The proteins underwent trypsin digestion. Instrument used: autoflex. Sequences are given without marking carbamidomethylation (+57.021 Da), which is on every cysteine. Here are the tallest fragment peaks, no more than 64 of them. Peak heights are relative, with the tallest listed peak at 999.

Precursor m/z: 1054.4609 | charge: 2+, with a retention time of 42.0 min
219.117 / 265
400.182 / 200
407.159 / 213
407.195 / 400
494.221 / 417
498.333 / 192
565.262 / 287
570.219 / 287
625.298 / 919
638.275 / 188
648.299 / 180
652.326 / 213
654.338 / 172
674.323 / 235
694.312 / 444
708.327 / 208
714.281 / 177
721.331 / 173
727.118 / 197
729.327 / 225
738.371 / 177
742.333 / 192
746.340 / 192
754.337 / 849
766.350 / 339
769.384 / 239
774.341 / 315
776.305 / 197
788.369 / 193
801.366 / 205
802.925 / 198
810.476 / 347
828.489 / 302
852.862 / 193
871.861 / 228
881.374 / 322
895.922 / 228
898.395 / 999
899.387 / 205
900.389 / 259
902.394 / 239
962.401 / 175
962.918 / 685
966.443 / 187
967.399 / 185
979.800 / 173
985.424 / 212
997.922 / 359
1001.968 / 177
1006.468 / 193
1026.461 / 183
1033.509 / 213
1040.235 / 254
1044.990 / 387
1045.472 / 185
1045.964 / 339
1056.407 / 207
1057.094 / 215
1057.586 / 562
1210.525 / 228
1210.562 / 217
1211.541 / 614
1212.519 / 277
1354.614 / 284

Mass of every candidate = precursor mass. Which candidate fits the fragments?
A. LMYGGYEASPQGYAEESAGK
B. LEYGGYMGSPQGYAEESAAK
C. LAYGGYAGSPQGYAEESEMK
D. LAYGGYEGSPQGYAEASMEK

D fits best.

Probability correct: 0.99
Identified fragments:
y3 407.195
y4 494.221
y5 565.262
b6 625.298
y6 694.312
y14^2 742.333
b7 754.337
y17-18^2 871.861
b9 898.395
y18^2 962.401
y9 985.424
y19^2 997.922
precursor-18^2 1045.472
precursor-17^2 1045.964
y11 1210.525
y13 1354.614